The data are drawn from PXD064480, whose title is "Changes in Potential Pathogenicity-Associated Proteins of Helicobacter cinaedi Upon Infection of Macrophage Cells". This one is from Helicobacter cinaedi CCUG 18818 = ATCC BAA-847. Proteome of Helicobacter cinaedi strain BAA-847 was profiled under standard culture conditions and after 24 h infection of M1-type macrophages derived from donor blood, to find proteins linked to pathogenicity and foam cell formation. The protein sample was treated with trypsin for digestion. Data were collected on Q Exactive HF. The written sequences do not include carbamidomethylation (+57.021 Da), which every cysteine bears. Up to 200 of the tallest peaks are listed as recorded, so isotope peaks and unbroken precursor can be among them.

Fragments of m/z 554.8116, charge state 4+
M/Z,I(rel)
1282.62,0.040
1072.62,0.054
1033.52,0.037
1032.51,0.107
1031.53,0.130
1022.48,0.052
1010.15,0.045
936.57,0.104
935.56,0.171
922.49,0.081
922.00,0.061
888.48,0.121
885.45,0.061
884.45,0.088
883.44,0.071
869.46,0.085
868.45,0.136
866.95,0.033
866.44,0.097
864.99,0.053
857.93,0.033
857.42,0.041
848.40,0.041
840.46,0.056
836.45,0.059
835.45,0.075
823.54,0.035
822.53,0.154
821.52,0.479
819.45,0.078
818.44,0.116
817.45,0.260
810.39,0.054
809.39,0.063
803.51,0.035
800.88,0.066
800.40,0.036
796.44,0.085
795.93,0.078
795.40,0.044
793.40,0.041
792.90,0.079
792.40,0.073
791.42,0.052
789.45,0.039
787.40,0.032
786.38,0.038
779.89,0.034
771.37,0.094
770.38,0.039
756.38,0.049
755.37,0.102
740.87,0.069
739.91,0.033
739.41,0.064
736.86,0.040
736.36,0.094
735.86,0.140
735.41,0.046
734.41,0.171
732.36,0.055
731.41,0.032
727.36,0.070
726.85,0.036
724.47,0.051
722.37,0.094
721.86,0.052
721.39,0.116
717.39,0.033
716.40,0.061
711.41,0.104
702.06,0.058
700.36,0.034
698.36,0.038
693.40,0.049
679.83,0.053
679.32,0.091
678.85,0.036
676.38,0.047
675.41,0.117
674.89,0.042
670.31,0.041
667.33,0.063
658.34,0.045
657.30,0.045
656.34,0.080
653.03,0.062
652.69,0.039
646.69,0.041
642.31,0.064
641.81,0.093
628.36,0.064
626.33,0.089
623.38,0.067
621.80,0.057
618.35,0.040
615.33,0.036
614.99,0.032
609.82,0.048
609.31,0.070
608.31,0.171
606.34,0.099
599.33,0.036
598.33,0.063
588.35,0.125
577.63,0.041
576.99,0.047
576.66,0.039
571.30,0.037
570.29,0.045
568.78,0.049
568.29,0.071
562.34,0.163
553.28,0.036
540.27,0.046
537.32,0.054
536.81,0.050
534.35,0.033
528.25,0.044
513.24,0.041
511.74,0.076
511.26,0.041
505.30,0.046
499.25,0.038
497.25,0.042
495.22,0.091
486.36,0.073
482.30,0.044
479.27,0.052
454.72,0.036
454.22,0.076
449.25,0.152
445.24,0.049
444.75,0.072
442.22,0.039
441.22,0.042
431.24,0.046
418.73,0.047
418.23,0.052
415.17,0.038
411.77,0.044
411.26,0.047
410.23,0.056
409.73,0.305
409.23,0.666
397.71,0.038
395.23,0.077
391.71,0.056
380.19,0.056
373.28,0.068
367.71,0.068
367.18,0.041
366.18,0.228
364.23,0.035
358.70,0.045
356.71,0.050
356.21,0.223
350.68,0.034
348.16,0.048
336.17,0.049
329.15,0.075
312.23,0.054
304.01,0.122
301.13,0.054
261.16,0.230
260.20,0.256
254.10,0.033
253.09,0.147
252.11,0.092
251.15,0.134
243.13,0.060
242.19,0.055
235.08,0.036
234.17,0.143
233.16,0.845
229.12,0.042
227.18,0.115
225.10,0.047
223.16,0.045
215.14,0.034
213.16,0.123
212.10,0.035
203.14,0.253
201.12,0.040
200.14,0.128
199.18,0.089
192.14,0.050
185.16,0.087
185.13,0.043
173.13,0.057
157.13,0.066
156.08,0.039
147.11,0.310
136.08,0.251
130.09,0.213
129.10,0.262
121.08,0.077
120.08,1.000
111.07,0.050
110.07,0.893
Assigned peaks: 147.11 y(1) +K, 260.20 y(2) +L, 373.28 y(3) +I, 486.36 y(4) +L, 724.47 y(6) +TH, 821.52 y(7) +P, 411.26 y(7)^2, 935.56 y(8) +N, 1072.62 y(9) +H, 536.81 y(9)^2, 618.35 y(10)^2 +Y, 674.89 y(11)^2 +I, 576.66 y(14)^3 +HLE, 922.00 y(15)^2 +D, 614.99 y(15)^3, 652.69 y(16)^3 +I, 261.16 b(2) +LF, 626.33 b(5) +IDH, 739.41 b(6) +L, 868.45 b(7) +E, 698.36 b(11)^2, 577.63 b(14)^3 +PTH, 129.10 y(1)-H2O, 130.09 y(1)-NH3, 242.19 y(2)-H2O, 803.51 y(7)-H2O, 721.39 b(6)-H2O, 857.42 b(14)-NH3^2, 233.16 a(2), 598.33 a(5), 840.46 a(7), 199.18 LI-CO internal, 201.12 ID-CO internal, 212.10 NP internal, 215.14 LE-CO internal, 223.16 HL-CO internal, 225.10 DH-CO internal, 227.18 LI internal, 229.12 ID internal, 243.13 LE internal, 251.15 HL internal, 252.11 HN internal, 253.09 DH internal, 301.13 YH internal, 336.17 PTH internal, 364.23 HLI internal, 366.18 IDH internal, 380.19 HLE internal, 415.17 YHN internal, 449.25 PTHL internal, 495.22 DHLE internal, 513.24 FIDH internal, 562.34 PTHLI internal, 110.07 Imm-H, 120.08 Imm-F, 136.08 Imm-Y, 111.07 Imm-H isotope, 121.08 Imm-F isotope, 234.17 a(2) isotope, 254.10 DH internal isotope, 367.18 IDH internal isotope, 411.77 y(7)^2 isotope, 576.99 y(14)^3 isotope, 599.33 a(5) isotope, 653.03 y(16)^3 isotope, 822.53 y(7) isotope, 823.54 y(7) 2nd isotope, 869.46 b(7) isotope, 922.49 y(15)^2 isotope, 936.57 y(8) isotope
Suggested sequence: LFIDHLEIYHNPTHLILK
Reliability: firm
Calculated mass: 2215.2154 Da | Matched intensity: 49% | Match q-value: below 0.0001 | Protein match: Beta sliding clamp (dnaN, A0AAI8QI88) | Location: 203-220 | Species: Helicobacter cinaedi | Precursor neutral mass: 2215.217 Da | Stretches of unproven order: L1-F2, T13-H14